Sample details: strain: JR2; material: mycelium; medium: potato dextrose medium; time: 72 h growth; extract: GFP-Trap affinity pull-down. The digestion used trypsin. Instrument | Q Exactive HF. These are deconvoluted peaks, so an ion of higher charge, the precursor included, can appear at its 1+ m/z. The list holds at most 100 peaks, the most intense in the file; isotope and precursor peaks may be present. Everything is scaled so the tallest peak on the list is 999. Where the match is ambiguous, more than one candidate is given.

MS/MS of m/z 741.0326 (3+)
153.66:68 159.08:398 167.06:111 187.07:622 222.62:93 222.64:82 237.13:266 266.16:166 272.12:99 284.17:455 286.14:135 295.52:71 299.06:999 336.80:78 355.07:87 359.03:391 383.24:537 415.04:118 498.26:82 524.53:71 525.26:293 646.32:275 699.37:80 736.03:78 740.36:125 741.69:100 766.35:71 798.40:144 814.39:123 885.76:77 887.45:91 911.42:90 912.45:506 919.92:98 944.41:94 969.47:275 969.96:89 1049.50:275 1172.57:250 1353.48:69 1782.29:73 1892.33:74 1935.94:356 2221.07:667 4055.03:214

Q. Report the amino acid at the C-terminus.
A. K, lysine.

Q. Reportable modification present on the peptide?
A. No, nothing to report.

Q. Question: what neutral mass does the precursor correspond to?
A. The neutral mass is 2220.076 Da, from (m/z − 1.00728) × 3.

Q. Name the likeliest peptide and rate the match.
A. DAVGDKLDETKHNTQADVHK (0.99)

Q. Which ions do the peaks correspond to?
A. 159.08 (a2), 187.07 (b2), 237.13 (int VH), 266.16 (y2-H2O), 272.12 (int VGD), 284.17 (y2), 286.14 (b3), 383.24 (y3), 498.26 (y4), 525.26 (y9^2), 646.32 (b12-H2O^2), 699.37 (b7), 798.40 (y7), 814.39 (b8), 911.42 (b17-NH3^2), 912.45 (y8), 919.92 (b17^2), 969.47 (b18^2), 1049.50 (y9), 1172.57 (b11), 1935.94 (y17), 2221.07 (precursor)

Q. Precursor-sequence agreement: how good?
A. The m/z should be 741.0330 in theory, so the error is -0.5 ppm.

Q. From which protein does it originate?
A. Glucose-repressible protein (BJF96_g1474, A0A2J8DG17), residues 47 to 66.

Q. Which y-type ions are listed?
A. y2, y3, y4, y7, y8, y9 and y17.